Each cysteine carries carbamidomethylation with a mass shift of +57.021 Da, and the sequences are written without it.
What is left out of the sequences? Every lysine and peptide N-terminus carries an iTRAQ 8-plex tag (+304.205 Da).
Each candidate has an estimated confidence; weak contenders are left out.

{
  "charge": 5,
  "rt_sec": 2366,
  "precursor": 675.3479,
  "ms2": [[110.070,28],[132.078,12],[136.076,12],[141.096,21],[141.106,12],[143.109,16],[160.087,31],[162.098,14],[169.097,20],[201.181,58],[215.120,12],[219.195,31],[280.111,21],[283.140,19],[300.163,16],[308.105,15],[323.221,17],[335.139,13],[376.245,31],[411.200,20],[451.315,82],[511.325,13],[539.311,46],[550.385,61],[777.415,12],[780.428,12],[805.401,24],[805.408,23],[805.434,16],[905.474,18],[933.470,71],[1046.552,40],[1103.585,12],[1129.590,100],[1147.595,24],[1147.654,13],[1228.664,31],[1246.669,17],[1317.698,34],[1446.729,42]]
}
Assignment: AYHEQLTVAEITNACFEPANQMVK [99%]
Chemical formula: C134[13C]14H234N38[15N]2O45S2; Monoisotopic mass: 3371.7104 Da; Error: -2.1 ppm; Explained intensity: 70%; Backbone bonds with an ion: 12 of 23; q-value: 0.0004; Protein match: Tubulin alpha-1C chain (Tuba1c, P68373); Residues: 281-304; Order not shown by the fragments: H3-E4, T12-M22
Fragment assignments: 1129.59 (b7-H2O) | 451.32 (y1) | 933.47 (b5) | 550.39 (y2) | 539.31 (b2) | 1446.73 (b10) | 1046.55 (b6) | 1317.70 (b9) | 376.25 (b1) | 1228.66 (b8-H2O) | 110.07 (imm H) | 1147.60 (b7) | 805.41 (b4) | 280.11 (CF-CO internal) | 169.10 (PA internal) | 283.14 (PAN internal) | 905.47 (a5) | 1246.67 (b8) | 308.11 (CF internal) | 511.33 (a2) | 777.42 (a4) | 136.08 (imm Y) | 780.43 (b11²⁺)

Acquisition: Derived from Mus musculus. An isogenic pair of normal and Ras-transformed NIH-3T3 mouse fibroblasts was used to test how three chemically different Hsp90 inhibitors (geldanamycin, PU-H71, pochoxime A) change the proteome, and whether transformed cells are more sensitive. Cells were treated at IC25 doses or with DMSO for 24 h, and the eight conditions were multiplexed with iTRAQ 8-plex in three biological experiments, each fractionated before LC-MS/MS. Conditions of this sample: material: cultured fibroblast cells; time: 24 h treatment; medium: DMEM with 10% fetal bovine serum; mixed in run: normal NIH-3T3 and Ras-transformed NIH-3T3 cells treated with vehicle (DMSO), geldanamycin, PU-H71 or pochoxime A. Proteolysis: trypsin. Spectra were acquired on TripleTOF 5600.